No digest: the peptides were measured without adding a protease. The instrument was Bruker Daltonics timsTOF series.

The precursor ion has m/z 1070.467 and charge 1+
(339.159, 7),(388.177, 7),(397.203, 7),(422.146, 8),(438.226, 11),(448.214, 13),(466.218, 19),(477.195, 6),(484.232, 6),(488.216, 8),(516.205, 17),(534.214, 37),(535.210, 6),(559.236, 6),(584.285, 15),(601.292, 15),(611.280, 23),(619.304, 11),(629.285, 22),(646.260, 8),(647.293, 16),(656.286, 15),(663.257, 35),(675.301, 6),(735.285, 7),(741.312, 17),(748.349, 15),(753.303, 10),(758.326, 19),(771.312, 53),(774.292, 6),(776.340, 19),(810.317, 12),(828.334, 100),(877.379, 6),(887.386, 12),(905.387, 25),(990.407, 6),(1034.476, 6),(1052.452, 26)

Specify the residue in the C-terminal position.
Residue: phenylalanine (F).

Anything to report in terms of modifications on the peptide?
Modifications to report: none.

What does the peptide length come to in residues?
Length: 9 residues.

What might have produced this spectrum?
EIGPSYEEF
Confidence: 99%

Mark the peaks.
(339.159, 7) ?,(388.177, 7) ?,(397.203, 7) b4,(422.146, 8) internal YEE,(438.226, 11) ?,(448.214, 13) ?,(466.218, 19) b5-H2O,(477.195, 6) internal PSYE,(484.232, 6) b5,(488.216, 8) ?,(516.205, 17) ?,(534.214, 37) ?,(535.210, 6) ?,(559.236, 6) ?,(584.285, 15) ?,(601.292, 15) ?,(611.280, 23) ?,(619.304, 11) a6,(629.285, 22) b6-H2O,(646.260, 8) ?,(647.293, 16) b6,(656.286, 15) ?,(663.257, 35) ?,(675.301, 6) ?,(735.285, 7) ?,(741.312, 17) ?,(748.349, 15) a7,(753.303, 10) y6-H2O,(758.326, 19) b7-H2O,(771.312, 53) y6,(774.292, 6) ?,(776.340, 19) b7,(810.317, 12) y7-H2O,(828.334, 100) y7,(877.379, 6) a8,(887.386, 12) b8-H2O,(905.387, 25) b8,(990.407, 6) ?,(1034.476, 6) ?,(1052.452, 26) parent-H2O

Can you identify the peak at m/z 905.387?
The peak at m/z 905.387 is the ion b8, which here means the first 8 residues (EIGPSYEE), charge 1+.

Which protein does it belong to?
Centrosomal AT-AC splicing factor (CENATAC, Q86UT8), residues 257 to 265.

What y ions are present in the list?
y6 and y7.